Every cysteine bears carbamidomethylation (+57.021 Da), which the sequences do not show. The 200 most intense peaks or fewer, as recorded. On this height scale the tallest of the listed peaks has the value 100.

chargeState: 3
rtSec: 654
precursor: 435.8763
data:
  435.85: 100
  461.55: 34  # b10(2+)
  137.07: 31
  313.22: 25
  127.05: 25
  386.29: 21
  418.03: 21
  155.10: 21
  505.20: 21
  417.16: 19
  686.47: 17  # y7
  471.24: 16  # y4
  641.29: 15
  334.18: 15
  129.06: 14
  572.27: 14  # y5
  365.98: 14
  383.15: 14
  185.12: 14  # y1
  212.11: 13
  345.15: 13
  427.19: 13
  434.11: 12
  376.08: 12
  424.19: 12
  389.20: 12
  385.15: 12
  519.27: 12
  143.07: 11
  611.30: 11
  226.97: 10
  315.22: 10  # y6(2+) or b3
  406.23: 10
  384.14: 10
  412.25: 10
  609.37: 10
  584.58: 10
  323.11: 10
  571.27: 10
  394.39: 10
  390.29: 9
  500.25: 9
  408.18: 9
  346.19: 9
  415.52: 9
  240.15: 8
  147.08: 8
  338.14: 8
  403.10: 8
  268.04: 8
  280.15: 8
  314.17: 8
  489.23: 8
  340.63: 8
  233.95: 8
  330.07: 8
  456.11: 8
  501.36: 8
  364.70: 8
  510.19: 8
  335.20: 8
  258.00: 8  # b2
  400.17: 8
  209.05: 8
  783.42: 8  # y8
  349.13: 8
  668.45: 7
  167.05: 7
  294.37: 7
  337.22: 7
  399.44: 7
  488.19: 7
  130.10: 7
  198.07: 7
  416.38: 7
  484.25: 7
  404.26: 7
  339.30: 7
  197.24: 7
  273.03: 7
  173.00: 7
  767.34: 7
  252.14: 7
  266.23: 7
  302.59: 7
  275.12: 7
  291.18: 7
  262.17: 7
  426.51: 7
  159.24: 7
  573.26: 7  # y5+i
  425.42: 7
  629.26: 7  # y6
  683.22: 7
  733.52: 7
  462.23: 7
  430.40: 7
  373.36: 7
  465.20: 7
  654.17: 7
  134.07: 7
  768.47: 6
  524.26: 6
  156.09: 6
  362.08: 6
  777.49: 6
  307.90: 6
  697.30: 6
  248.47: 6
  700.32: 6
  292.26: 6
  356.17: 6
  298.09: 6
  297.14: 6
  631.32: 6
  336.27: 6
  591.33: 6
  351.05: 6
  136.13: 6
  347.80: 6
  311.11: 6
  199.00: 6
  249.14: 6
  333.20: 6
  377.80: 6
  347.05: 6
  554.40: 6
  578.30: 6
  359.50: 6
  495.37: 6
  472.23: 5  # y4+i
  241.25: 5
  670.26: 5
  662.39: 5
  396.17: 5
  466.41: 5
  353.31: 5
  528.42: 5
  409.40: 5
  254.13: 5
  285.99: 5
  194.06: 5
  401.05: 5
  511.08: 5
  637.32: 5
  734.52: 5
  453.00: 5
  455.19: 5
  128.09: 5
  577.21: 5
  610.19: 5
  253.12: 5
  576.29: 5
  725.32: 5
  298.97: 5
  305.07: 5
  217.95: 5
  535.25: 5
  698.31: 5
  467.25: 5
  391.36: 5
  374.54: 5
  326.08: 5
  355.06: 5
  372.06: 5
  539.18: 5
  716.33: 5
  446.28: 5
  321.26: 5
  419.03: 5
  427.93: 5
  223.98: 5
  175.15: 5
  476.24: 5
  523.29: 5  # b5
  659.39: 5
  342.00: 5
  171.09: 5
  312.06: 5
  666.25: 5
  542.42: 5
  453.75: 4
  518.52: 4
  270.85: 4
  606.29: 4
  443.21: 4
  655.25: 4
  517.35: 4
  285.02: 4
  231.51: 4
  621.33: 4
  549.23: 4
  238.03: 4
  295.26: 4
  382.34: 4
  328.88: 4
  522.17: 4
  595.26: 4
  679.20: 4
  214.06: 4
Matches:
1. EQGHAPGGTSQAR[Label:13C(6)15N(4)] [high]
Molecular formula: C45[13C]6H82N16[15N]4O20 | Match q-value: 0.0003 | Protein: Insulin-like growth factor 2 mRNA-binding protein 2 (IGF2BP2, Q9Y6M1) | Organism: Homo sapiens | Precursor neutral mass: 1304.607 Da

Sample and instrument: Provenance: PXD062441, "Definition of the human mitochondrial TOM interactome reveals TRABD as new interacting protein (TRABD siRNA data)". Taxon: Homo sapiens. The study maps the human mitochondrial TOM complex interactome and identifies TRABD as a new interactor. In this dataset, HEK293 cells were treated with TRABD siRNA or non-targeting siRNA, SILAC labelled, and lysates were mixed to measure the effect of TRABD knockdown on the cellular proteome, in four biological replicates with a label switch. Digested with trypsin. Acquired on Orbitrap Ascend with HCD. MS2 resolution: low (0.5 m/z tolerance).